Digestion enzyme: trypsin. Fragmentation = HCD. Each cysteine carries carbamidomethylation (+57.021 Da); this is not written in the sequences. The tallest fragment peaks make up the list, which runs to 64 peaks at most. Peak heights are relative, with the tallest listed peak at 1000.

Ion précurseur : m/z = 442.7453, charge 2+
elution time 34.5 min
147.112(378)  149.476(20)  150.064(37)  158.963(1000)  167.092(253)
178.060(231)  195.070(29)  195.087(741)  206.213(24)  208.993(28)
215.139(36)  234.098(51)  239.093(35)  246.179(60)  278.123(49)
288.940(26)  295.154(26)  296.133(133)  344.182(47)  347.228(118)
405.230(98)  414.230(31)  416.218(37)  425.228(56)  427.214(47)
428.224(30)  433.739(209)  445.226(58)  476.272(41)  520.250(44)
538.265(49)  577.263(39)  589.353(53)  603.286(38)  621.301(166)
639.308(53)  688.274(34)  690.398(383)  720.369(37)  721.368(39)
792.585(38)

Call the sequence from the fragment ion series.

The precursor at m/z 442.7453 with charge 2+ has a neutral mass of 883.476 Da.

We read the y series from the C-terminus, starting from water plus a proton (19.018):
y1 147.112: +128.094 = K
y2 246.179: +99.067 = V
y3 347.228: +101.049 = T
y4 476.272: +129.044 = E
y5 589.353: +113.081 = L/I
y6 690.398: +101.045 = T
The gap from the last y ion to the whole peptide (MH+) is 194.09, which corresponds to a gap, perhaps G + H

b ladder, read from the N-terminal end, beginning with a proton (1.007):
b2 195.087: +194.080 = a gap, perhaps G + H
b3 296.133: +101.046 = T
b5 538.265: +242.132 = a gap, perhaps E + L/I, or K + N
b6 639.308: +101.043 = T
From the last b ion to the whole peptide (MH+ - H2O): 227.16 = a gap, perhaps K + V

These steps get as far as (194.080 Da)TLETVK, leaving the gaps open. Any L could be I.

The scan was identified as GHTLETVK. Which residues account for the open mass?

194.080: GH, 194.080 by calculation
Total: 883.476 Da calculated, 883.476 Da from the precursor.

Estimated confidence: 0.99
Peak assignments: 147.112 y1, 167.092 a2, 195.087 b2, 215.139 int TL, 246.179 y2, 278.123 b3-H2O, 296.133 b3, 344.182 int TLE, 347.228 y3, 405.230 y7-H2O^2, 414.230 y7^2, 433.739 parent-H2O^2, 445.226 int TLET, 476.272 y4, 520.250 b5-H2O, 538.265 b5, 589.353 y5, 621.301 b6-H2O, 639.308 b6, 690.398 y6, 720.369 b7-H2O